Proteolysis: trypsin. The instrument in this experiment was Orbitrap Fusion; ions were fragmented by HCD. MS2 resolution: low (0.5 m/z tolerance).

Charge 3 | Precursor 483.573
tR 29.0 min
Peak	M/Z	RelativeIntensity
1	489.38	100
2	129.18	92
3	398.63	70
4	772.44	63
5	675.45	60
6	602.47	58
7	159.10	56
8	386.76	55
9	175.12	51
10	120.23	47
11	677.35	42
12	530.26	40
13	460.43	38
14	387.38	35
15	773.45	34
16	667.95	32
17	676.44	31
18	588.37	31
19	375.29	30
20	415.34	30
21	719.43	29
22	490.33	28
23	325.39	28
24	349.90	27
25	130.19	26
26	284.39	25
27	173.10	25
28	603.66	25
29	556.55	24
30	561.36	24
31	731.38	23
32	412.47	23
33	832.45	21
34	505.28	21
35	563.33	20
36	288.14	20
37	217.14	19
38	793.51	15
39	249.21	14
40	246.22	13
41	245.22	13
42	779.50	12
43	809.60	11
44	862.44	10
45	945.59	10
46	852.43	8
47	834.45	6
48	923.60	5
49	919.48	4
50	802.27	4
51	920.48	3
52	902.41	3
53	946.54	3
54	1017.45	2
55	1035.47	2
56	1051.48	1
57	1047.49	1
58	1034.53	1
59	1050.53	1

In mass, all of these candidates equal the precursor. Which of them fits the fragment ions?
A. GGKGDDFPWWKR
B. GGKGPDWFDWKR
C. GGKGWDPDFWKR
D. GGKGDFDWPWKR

Candidate A: GGKGDDFPWWKR. Matched b and y fragment ions: 15 for A, 6 for B, 6 for C and 10 for D.

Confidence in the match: 0.99
Fragment annotation:
175.12: y1
489.38: y3
245.22: y3++
675.45: y4
772.44: y5
386.76: y5++
919.48: y6
460.43: y6++
1034.53: y7
667.95: y10++
415.34: b5
530.26: b6
677.35: b7
1017.45: y7-NH3
120.23: Imm-F
159.10: Imm-W
490.33: y3 isotope
676.44: y4 isotope
773.45: y5 isotope
920.48: y6 isotope